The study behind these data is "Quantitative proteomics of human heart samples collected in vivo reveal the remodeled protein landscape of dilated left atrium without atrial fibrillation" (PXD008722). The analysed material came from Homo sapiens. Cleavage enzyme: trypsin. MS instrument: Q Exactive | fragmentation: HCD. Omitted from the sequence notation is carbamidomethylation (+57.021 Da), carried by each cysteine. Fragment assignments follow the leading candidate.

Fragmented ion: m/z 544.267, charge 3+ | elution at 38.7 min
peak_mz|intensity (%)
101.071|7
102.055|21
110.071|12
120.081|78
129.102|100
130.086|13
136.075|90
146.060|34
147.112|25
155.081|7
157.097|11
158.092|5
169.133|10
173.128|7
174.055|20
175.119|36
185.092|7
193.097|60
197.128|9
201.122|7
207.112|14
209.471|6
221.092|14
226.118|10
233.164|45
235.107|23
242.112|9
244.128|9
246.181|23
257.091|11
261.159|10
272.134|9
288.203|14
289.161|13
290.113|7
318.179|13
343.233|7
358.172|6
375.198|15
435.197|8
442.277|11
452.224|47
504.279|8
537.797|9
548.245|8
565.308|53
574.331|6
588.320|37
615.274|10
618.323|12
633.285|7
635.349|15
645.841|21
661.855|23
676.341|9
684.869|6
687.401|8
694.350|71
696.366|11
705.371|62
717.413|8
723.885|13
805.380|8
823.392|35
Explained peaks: 175.119 (y1+ +R), 289.161 (y2+ +N), 452.224 (y3+ +Y), 565.308 (y4+ +L), 694.350 (y5+ +E), 823.392 (y6+ +E), 261.159 (b2+ +FI), 504.279 (b4+ +KD), 618.323 (b5+ +N), 158.092 (y1-NH3+), 272.134 (y2-NH3+), 435.197 (y3-NH3+), 676.341 (y5-H2O+), 805.380 (y6-H2O+), 244.128 (b4-NH3++), 233.164 (a2+), 358.172 (int KDN), 548.245 (int KDNW[Trp->Kynurenin]), 102.055 (immonium E), 120.081 (immonium F), 136.075 (immonium Y)
Plausible peptides: {"FIKDNW[Trp->Kynurenin]EELYNR": "90%"}
Mods: oxidation to kynurenine on W6; Formula: C74H107N19O23; Theoretical neutral mass: 1629.7787 Da; Backbone bonds with an ion: 9 of 11; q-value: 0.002; Species: Homo sapiens; Neutral mass: 1629.779 Da; Residues whose order the peaks leave open: F1-I2, K3-D4